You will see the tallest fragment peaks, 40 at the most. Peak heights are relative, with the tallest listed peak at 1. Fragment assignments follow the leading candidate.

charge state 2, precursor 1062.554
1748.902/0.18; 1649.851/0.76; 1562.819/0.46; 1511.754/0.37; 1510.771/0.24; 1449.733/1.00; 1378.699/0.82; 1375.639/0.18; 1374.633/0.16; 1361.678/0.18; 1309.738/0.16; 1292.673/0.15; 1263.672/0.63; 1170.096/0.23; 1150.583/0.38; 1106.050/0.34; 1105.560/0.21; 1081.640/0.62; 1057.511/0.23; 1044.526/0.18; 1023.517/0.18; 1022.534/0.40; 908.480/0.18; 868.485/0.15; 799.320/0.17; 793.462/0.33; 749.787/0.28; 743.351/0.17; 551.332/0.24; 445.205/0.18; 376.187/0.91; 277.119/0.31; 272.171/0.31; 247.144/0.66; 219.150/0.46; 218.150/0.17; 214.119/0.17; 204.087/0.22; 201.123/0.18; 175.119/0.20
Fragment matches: 201.12 (SL internal), 219.15 (a(2)), 247.14 (b(2)), 277.12 (FE internal), 376.19 (b(3)), 551.33 (y(4)), 793.46 (y(6)), 908.48 (y(7)), 1022.53 (y(8)), 1150.58 (y(9)), 1263.67 (y(10)), 1361.68 (y(11)-NH3), 1378.70 (y(11)), 1449.73 (y(12)), 1562.82 (y(13)), 1649.85 (y(14))
Putative IDs:
1. VFEVSLADLQNDEITFRK [99%]
Modifications: none
Share of listed intensity explained: 59%
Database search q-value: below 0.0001
Taxon: Dreissena polymorpha
Measured neutral mass: 2123.093 Da
Residues the ladder does not order: V1-F2, E13-I14, T15-K18

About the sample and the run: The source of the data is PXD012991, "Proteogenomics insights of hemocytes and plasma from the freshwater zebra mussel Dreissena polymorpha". Organism(s): Dreissena polymorpha. Digest: trypsin. The data come from Q Exactive.